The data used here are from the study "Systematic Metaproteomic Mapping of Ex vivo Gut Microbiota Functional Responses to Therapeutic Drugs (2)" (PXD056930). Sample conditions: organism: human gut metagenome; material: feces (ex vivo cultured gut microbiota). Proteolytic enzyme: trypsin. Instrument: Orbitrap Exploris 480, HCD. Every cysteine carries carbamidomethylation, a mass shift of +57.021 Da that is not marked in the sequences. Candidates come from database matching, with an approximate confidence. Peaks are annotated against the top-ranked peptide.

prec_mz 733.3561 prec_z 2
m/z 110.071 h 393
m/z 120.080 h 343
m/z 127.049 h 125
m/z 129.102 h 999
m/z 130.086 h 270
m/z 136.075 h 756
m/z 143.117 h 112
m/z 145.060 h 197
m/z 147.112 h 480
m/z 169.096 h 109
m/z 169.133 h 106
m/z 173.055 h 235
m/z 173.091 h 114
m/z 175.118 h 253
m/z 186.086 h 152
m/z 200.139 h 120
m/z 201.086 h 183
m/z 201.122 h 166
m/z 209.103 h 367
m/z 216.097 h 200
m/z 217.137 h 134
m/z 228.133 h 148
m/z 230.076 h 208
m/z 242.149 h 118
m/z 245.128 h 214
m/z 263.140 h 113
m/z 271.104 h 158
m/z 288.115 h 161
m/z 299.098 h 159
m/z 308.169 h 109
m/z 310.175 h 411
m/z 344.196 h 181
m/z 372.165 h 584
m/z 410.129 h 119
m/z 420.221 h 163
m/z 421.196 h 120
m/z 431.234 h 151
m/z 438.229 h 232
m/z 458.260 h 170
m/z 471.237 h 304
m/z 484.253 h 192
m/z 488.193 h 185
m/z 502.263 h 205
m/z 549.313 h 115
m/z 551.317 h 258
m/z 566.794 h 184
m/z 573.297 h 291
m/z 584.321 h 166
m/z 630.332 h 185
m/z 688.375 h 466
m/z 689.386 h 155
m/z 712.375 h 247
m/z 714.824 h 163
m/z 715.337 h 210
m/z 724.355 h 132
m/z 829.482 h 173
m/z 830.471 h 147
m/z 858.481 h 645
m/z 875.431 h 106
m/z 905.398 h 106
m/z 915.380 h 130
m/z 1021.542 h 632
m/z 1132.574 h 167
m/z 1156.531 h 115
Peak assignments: y1 +K 147.112; y2 +Y 310.175; y3 +Q 438.229; y4 +L 551.317; y5 +H 688.375; y7 +GI 858.481; y8 +Y 1021.542; b2 +GD 173.055; b3 +G 230.076; b11 1156.531; y1-H2O 129.102; y1-NH3 130.086; y3-H2O 420.221; y9-NH3 1132.574; y9-NH3++ 566.794; b4-H2O 299.098; a2 145.060; p-H2O++ 724.355; internal SQ 216.097; internal LQ 242.149; internal GIH 308.169; immonium H 110.071; immonium Y 136.075
Sequence: GDGSQYGIHLQYK (high)
Modified residues: none
Molecular formula: C65H96N18O21
Calculated mass: 1464.6997 Da
Precursor error: -1.4 ppm
Bonds covered: 9 of 12
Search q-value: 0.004
Termini: one end was not made by the enzyme